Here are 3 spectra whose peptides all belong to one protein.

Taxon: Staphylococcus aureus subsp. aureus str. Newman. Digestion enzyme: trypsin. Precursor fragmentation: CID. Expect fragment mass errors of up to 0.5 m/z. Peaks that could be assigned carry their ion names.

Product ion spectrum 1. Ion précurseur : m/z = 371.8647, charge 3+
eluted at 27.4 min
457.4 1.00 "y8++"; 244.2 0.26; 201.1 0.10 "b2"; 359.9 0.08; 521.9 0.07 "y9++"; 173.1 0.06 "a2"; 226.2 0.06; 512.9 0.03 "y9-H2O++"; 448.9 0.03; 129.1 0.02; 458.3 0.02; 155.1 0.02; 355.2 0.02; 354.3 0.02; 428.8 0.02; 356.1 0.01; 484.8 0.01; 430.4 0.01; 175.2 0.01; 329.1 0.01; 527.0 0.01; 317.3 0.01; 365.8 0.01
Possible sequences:
1) AEGFNHVIAR	confident, 99%

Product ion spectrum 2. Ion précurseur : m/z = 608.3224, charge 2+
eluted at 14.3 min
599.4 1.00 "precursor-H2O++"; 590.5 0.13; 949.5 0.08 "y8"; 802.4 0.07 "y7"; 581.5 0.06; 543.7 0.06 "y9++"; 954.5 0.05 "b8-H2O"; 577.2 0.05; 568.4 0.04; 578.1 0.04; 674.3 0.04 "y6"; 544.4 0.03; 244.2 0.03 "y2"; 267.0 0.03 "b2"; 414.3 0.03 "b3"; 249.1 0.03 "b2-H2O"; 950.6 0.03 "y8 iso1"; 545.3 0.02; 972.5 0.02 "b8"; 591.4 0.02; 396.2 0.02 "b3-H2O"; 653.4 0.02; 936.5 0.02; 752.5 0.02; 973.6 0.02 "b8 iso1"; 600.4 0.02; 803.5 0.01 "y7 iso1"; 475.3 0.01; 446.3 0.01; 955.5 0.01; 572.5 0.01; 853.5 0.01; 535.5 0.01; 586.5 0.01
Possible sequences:
1) EHFKEVTTPK	confident, 99%

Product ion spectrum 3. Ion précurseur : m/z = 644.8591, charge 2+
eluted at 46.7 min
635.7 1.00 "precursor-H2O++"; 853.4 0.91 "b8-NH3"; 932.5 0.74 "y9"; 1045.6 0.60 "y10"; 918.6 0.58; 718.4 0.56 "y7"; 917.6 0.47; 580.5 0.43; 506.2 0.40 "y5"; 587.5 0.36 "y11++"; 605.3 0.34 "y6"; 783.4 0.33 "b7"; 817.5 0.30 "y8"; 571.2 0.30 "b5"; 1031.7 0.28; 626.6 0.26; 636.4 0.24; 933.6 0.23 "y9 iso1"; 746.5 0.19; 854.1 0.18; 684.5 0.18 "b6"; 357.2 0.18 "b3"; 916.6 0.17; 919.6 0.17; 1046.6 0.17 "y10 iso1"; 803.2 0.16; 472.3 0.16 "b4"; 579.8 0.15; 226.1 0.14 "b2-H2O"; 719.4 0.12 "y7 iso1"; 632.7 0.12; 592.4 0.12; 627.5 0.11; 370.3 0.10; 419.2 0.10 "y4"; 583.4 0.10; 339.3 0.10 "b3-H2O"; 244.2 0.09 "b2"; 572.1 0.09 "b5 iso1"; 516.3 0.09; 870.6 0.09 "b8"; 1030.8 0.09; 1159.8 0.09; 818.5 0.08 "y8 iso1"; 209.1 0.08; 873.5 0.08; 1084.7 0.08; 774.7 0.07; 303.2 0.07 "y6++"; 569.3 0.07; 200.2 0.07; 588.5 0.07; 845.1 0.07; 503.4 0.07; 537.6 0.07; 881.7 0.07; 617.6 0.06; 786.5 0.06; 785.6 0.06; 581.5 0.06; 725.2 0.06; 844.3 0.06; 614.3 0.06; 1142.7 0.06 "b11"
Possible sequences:
1) DKIDVLVSGSQK	confident, 99%

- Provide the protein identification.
  Aminotransferase, class V (NWMN_1616, A0A0H3K8Z8).

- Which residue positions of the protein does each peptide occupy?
  DKIDVLVSGSQK (184-195), EHFKEVTTPK (214-223), AEGFNHVIAR (261-270).

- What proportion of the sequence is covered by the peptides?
  Sequence coverage: 32/386 residues, 8%.